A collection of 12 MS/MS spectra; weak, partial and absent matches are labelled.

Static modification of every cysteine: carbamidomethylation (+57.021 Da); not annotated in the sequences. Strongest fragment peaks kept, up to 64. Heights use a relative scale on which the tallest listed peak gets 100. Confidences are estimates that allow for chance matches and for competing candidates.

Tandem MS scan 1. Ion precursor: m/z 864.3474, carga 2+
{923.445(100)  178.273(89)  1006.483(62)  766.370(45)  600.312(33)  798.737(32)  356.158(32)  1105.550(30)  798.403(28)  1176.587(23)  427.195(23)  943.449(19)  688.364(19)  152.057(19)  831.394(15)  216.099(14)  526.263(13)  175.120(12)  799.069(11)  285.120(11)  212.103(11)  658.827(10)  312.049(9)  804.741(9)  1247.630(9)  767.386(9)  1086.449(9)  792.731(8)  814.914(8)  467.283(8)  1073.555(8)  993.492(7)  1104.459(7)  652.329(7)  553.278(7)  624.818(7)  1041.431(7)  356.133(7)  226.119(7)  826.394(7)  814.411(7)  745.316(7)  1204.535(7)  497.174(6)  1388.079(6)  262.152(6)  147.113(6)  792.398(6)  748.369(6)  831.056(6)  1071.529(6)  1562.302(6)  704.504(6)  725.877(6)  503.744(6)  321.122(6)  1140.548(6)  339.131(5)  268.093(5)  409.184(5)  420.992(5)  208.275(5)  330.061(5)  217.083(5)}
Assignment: SQS(ph)AAVT(ph)PSSTTSSTR (90%); or S(ph)QSAAVT(ph)PSSTTSSTR (5%)
Too few site-determining ions to place the modification firmly.
Theoretical neutral mass: 1726.6812 Da
Error: -0.6 ppm
Explained intensity: 40%
Backbone bonds with an ion: 6 of 15
Assignments (best match):
* 175.12 = y1
* 652.33 = y6
* 826.39 = y8
* 923.45 = y9
* 1104.46 = y10
* 216.10 = b2
* 1006.48 = y10-98
* 1086.45 = y10-18
* 503.74 = y10-98^2
* 1105.55 = y11-98
* 553.28 = y11-98^2
* 1176.59 = y12-98
* 1247.63 = y13-98
* 285.12 = b3-98
* 356.16 = b4-98
* 427.20 = b5-98
* 526.26 = b6-98

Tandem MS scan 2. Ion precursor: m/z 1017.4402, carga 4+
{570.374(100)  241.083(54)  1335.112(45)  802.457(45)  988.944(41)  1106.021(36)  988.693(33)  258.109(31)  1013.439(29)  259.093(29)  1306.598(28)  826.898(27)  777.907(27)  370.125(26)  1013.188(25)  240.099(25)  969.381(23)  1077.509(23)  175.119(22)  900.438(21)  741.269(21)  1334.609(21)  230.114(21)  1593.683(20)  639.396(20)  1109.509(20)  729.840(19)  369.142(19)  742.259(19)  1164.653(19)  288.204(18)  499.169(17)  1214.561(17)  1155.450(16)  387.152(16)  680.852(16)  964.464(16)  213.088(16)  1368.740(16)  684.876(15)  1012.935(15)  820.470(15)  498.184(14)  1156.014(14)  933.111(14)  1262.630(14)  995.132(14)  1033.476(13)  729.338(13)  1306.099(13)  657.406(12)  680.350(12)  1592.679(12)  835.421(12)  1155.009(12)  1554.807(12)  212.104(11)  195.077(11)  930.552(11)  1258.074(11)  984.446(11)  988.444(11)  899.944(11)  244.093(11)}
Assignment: QEEEQDLDGEKGPSSEGPEEEDGEGFSFKYS(ph)PGKLR (98%)
Theoretical neutral mass: 4065.7277 Da
Error: +1.0 ppm
Explained intensity: 74%
Backbone bonds with an ion: 9 of 35
Assignments:
* 175.12 = y1
* 288.20 = y2
* 570.37 = y5
* 900.44 = y7
* 1262.63 = y10
* 826.90 = y14^2
* 1155.01 = y20^2
* 258.11 = b2
* 387.15 = b3
* 639.40 = y6-98
* 802.46 = y7-98
* 930.55 = y8-98
* 1164.65 = y10-98
* 1368.74 = y12-98
* 684.88 = y12-98^2
* 1554.81 = y14-98
* 777.91 = y14-98^2
* 835.42 = y15-98^2
* 899.94 = y16-98^2
* 964.46 = y17-98^2
* 1077.51 = y19-98^2
* 1106.02 = y20-98^2
* 1306.10 = y24-98^2
* 1334.61 = y25-98^2
* 240.10 = b2-18
* 241.08 = b2-17
* 369.14 = b3-18
* 370.13 = b3-17
* 498.18 = b4-18
* 499.17 = b4-17
* 741.27 = b6-18
* 742.26 = b6-17
* 969.38 = b8-18
* 1155.45 = b10-18
* 230.11 = a2
* 1012.94 = precursor-18^4
* 1013.19 = precursor-17^4
* 244.09 = QD internal
* 259.09 = EE internal
* 1013.44 = precursor-17^4 isotope
* 1306.60 = y24-98^2 isotope
* 1335.11 = y25-98^2 isotope

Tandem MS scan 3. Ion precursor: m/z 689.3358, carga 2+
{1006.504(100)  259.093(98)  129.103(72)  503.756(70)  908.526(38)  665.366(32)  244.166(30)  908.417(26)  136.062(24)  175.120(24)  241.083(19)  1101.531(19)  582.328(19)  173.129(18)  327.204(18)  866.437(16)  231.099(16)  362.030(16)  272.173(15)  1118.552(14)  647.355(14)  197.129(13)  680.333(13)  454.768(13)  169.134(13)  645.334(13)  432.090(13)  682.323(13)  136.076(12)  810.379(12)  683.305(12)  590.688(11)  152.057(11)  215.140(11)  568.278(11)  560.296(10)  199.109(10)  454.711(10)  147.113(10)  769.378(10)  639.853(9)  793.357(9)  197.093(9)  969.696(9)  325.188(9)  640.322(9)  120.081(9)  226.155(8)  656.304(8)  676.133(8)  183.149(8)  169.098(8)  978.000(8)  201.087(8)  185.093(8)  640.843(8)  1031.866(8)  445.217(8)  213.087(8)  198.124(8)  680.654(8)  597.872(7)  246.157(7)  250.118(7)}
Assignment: EEIPVQEKT(ph)PK (99%)
Theoretical neutral mass: 1376.6589 Da
Error: -1.3 ppm
Explained intensity: 54%
Backbone bonds with an ion: 6 of 10
Assignments:
* 147.11 = y1
* 244.17 = y2
* 682.32 = y5
* 810.38 = y6
* 1006.50 = y8
* 503.76 = y8^2
* 560.30 = y9^2
* 259.09 = b2
* 129.10 = y1-18
* 226.16 = y2-18
* 327.20 = y3-98
* 793.36 = y6-17
* 908.53 = y8-98
* 454.77 = y8-98^2
* 241.08 = b2-18
* 231.10 = a2
* 680.33 = precursor-18^2
* 169.13 = PV-28 internal
* 197.13 = PV internal
* 325.19 = PVQ internal
* 582.33 = PVQEK internal

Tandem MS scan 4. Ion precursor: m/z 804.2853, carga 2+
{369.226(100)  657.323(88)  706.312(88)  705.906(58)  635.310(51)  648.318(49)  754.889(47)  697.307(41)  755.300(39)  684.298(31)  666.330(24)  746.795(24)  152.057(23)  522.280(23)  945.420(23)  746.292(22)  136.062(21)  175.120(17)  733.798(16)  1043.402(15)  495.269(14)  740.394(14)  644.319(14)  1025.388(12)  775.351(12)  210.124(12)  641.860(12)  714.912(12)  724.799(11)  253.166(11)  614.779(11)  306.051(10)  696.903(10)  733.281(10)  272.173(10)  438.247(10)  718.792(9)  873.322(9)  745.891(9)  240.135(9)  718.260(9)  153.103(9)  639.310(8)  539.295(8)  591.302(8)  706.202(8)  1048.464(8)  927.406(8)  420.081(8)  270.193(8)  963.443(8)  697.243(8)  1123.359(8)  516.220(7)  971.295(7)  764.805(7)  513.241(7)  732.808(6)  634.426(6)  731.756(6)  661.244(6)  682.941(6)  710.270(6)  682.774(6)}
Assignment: IRHDS(ph)S(ph)DTS(ph)PPR (95%)
Theoretical neutral mass: 1606.5579 Da
Error: -1.2 ppm
Explained intensity: 20%
Backbone bonds with an ion: 5 of 11
Assignments:
* 175.12 = y1
* 272.17 = y2
* 369.23 = y3
* 270.19 = b2
* 522.28 = b4
* 438.25 = y4-98
* 539.30 = y5-98
* 253.17 = b2-17
* 591.30 = b5-98
* 873.32 = b7-98
* 755.30 = precursor-98^2

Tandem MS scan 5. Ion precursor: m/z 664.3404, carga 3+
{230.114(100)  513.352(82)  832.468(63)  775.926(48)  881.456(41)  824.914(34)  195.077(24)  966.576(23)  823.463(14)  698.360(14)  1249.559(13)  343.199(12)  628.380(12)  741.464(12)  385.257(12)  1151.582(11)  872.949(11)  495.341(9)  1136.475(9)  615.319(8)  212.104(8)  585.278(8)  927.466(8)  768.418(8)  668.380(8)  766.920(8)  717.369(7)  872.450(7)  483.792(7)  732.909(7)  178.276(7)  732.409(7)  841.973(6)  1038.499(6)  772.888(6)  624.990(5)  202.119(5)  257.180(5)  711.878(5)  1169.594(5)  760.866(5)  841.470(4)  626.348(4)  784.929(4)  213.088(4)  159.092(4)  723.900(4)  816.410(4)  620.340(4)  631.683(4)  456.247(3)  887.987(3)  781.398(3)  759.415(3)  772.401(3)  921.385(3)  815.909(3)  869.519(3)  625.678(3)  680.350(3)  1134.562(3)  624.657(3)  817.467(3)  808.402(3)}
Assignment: TQLSQGRSS(ph)PQLDPLRK (75%); or TQLSQGRS(ph)SPQLDPLRK (20%)
Too few site-determining ions to place the modification firmly.
Assignments (best match):
* 513.35 = y4
* 257.18 = y4^2
* 628.38 = y5
* 741.46 = y6
* 869.52 = y7
* 966.58 = y8
* 483.79 = y8^2
* 717.37 = y12^2
* 781.40 = y13^2
* 824.91 = y14^2
* 881.46 = y15^2
* 230.11 = b2
* 343.20 = b3
* 495.34 = y4-18
* 680.35 = y11-17^2
* 668.38 = y12-98^2
* 732.41 = y13-98^2
* 772.89 = y13-17^2
* 775.93 = y14-98^2
* 815.91 = y14-18^2
* 832.47 = y15-98^2
* 872.45 = y15-18^2
* 872.95 = y15-17^2
* 212.10 = b2-18
* 213.09 = b2-17
* 927.47 = b9-98
* 202.12 = a2
* 631.68 = precursor-98^3
* 732.91 = y13-98^2 isotope
* 816.41 = y14-18^2 isotope

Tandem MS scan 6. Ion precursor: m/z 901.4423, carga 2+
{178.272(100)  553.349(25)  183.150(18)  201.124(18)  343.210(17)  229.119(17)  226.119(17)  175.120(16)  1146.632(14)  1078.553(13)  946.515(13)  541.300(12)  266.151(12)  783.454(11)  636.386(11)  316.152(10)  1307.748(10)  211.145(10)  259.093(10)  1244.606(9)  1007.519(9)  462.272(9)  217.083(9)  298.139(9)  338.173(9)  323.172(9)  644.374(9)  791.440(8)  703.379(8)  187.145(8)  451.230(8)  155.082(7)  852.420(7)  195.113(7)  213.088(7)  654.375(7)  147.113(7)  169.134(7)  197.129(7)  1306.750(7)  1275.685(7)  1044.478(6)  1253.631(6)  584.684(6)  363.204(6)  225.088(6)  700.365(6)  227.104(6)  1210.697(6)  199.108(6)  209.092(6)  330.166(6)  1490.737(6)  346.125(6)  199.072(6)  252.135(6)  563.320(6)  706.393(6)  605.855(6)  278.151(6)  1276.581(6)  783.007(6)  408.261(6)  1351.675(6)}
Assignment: VESLESLYFT(ph)PIPAR (99%)
Theoretical neutral mass: 1800.8699 Da
Error: +0.1 ppm
Explained intensity: 29%
Backbone bonds with an ion: 7 of 14
Assignments:
* 175.12 = y1
* 343.21 = y3
* 553.35 = y5
* 1044.48 = y8
* 1244.61 = y10
* 229.12 = b2
* 316.15 = b3
* 636.39 = y6-98
* 783.45 = y7-98
* 946.52 = y8-98
* 1146.63 = y10-98
* 1275.69 = y11-98
* 298.14 = b3-18
* 201.12 = a2
* 330.17 = ESL internal

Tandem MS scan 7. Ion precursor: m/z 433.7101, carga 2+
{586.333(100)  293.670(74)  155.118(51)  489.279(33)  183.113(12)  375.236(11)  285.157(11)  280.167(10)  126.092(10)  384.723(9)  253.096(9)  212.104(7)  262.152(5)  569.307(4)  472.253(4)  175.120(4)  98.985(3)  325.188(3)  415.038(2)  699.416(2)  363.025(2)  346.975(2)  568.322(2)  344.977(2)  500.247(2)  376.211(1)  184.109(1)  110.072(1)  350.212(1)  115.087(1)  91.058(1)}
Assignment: S(ph)LPNLSR (99%)
Theoretical neutral mass: 865.4059 Da
Error: -0.3 ppm
Explained intensity: 80%
Backbone bonds with an ion: 6 of 6
Assignments:
* 175.12 = y1
* 262.15 = y2
* 375.24 = y3
* 489.28 = y4
* 586.33 = y5
* 293.67 = y5^2
* 699.42 = y6
* 350.21 = y6^2
* 472.25 = y4-17
* 568.32 = y5-18
* 569.31 = y5-17
* 285.16 = y5-17^2
* 183.11 = b2-98
* 280.17 = b3-98
* 253.10 = a2
* 384.72 = precursor-98^2
* 184.11 = PN-28 internal
* 212.10 = PN internal
* 325.19 = LPN internal

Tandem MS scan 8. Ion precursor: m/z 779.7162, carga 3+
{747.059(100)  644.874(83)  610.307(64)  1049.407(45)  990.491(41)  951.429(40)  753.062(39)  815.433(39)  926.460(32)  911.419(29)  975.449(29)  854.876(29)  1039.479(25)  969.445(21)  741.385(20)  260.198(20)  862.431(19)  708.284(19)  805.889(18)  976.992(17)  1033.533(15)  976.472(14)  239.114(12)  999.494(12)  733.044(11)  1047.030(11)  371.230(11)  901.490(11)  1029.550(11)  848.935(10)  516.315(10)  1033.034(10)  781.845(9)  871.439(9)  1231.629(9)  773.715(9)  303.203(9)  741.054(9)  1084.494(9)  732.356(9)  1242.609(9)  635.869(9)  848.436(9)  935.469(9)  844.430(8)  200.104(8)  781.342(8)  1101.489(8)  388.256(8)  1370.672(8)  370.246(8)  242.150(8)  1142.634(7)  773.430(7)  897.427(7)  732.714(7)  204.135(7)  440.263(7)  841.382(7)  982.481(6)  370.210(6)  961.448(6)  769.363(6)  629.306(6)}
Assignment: AQNGRT(ph)PEDERNLFIQQIK (98%)
Theoretical neutral mass: 2336.1274 Da
Error: -0.3 ppm
Explained intensity: 67%
Backbone bonds with an ion: 8 of 18
Assignments:
* 260.20 = y2
* 388.26 = y3
* 516.32 = y4
* 644.87 = y10^2
* 815.43 = y13^2
* 200.10 = b2
* 708.28 = b6
* 1049.41 = b9
* 781.34 = b13^2
* 854.88 = b14^2
* 911.42 = b15^2
* 975.45 = b16^2
* 1039.48 = b17^2
* 370.25 = y3-18
* 371.23 = y3-17
* 635.87 = y10-18^2
* 897.43 = y14-17^2
* 610.31 = b6-98
* 951.43 = b9-98
* 732.36 = b13-98^2
* 805.89 = b14-98^2
* 862.43 = b15-98^2
* 926.46 = b16-98^2
* 990.49 = b17-98^2
* 1047.03 = b18-98^2
* 747.06 = precursor-98^3
* 773.72 = precursor-18^3
* 242.15 = IQ internal
* 370.21 = IQQ internal
* 781.85 = b13^2 isotope

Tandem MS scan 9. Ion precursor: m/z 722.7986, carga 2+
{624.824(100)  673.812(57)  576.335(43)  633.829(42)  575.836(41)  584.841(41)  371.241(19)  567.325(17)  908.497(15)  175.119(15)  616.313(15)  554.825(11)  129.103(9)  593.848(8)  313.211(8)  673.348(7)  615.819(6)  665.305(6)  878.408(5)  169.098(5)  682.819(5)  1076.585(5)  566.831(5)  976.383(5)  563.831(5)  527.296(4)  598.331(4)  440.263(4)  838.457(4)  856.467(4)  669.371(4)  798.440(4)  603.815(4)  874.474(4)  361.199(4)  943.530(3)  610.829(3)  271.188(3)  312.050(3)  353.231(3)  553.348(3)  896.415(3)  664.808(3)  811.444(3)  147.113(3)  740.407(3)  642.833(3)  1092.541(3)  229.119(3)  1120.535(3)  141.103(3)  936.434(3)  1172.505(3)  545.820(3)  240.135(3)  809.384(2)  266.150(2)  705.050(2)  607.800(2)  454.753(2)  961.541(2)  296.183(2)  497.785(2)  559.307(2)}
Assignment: DMGSRDSASS(ph)VPR (95%)
Theoretical neutral mass: 1443.5814 Da
Error: +0.9 ppm
Explained intensity: 22%
Backbone bonds with an ion: 3 of 12
Assignments:
* 175.12 = y1
* 371.24 = y3
* 665.31 = y12^2
* 353.23 = y3-18
* 440.26 = y4-98
* 527.30 = y5-98
* 598.33 = y6-98
* 616.31 = y12-98^2
* 976.38 = b10-98
* 1172.51 = b12-98
* 673.81 = precursor-98^2

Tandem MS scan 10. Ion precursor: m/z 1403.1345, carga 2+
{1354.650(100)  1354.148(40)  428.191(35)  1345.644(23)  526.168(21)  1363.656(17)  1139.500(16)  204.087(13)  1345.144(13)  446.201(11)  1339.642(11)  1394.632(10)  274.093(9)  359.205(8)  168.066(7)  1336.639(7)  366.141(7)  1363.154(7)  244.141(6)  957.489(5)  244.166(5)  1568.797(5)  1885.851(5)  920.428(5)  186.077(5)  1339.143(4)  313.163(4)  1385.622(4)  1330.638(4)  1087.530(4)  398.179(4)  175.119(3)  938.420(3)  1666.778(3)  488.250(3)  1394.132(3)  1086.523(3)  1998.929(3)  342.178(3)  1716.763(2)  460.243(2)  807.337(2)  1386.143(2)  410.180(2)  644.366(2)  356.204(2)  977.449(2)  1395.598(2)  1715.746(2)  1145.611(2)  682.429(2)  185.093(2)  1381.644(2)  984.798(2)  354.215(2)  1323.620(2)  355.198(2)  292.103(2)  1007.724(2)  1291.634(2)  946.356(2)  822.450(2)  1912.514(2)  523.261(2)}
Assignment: unassigned

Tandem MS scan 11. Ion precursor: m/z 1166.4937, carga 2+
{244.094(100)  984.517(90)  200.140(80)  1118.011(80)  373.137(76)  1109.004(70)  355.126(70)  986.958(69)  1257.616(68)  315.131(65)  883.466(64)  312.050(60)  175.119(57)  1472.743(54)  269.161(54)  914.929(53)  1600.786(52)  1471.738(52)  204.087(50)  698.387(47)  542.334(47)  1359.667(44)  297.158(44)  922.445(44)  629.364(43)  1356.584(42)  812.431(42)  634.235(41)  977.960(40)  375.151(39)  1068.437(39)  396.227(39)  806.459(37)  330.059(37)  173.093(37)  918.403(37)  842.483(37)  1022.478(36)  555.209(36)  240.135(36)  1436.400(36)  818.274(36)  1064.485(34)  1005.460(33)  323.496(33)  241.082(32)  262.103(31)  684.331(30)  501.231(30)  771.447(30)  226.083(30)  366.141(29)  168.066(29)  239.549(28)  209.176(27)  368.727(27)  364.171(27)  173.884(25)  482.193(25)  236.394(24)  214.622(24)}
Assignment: KAS(ph)KTAENATSGETLEENEAGD (80%); or KASKT(ph)AENATSGETLEENEAGD (15%)
Too few site-determining ions to place the modification firmly.
Assignments (best match):
* 262.10 = y3
* 634.24 = y6
* 200.14 = b2
* 244.09 = y3-18
* 373.14 = y4-18
* 269.16 = b3-98
* 698.39 = b7-98
* 812.43 = b8-98
* 883.47 = b9-98
* 984.52 = b10-98
* 1064.49 = b10-18
* 1257.62 = b13-98
* 1471.74 = b15-98
* 1600.79 = b16-98
* 922.45 = b18-98^2
* 986.96 = b19-98^2
* 1022.48 = b20-98^2
* 315.13 = AEN internal
* 375.15 = TSGE internal
* 1472.74 = b15-98 isotope

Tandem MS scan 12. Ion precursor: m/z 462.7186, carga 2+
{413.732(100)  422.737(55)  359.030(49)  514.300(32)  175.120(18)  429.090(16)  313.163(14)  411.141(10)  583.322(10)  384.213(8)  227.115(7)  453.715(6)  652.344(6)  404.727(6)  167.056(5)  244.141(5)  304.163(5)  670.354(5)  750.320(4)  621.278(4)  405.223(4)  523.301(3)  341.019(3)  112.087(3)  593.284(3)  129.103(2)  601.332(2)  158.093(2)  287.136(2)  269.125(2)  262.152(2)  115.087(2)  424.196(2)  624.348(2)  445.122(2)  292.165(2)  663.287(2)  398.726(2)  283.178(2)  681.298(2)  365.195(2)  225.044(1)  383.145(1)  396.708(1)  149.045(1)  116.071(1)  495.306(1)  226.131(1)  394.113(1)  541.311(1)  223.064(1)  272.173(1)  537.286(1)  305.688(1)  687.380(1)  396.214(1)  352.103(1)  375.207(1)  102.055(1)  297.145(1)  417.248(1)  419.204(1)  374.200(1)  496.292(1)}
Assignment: SRS(ph)PIER (99%)
Theoretical neutral mass: 923.4226 Da
Error: +0.1 ppm
Explained intensity: 57%
Backbone bonds with an ion: 6 of 6
Assignments:
* 175.12 = y1
* 304.16 = y2
* 417.25 = y3
* 514.30 = y4
* 681.30 = y5
* 419.20 = y6^2
* 244.14 = b2
* 411.14 = b3
* 621.28 = b5
* 750.32 = b6
* 158.09 = y1-17
* 287.14 = y2-17
* 496.29 = y4-18
* 583.32 = y5-98
* 663.29 = y5-18
* 292.17 = y5-98^2
* 226.13 = b2-18
* 227.12 = b2-17
* 313.16 = b3-98
* 394.11 = b3-17
* 523.30 = b5-98
* 262.15 = b5-98^2
* 652.34 = b6-98
* 383.15 = a3
* 593.28 = a5
* 413.73 = precursor-98^2
* 453.72 = precursor-18^2
* 102.06 = imm(E)
* 112.09 = imm(R-17)

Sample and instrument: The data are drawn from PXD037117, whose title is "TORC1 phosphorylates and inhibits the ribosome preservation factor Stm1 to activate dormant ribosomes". Species listed for the study: Saccharomyces cerevisiae and Homo sapiens. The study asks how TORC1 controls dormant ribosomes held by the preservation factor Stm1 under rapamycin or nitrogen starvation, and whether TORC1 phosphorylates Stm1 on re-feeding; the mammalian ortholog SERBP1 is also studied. Instrument for these spectra: Orbitrap Fusion Lumos.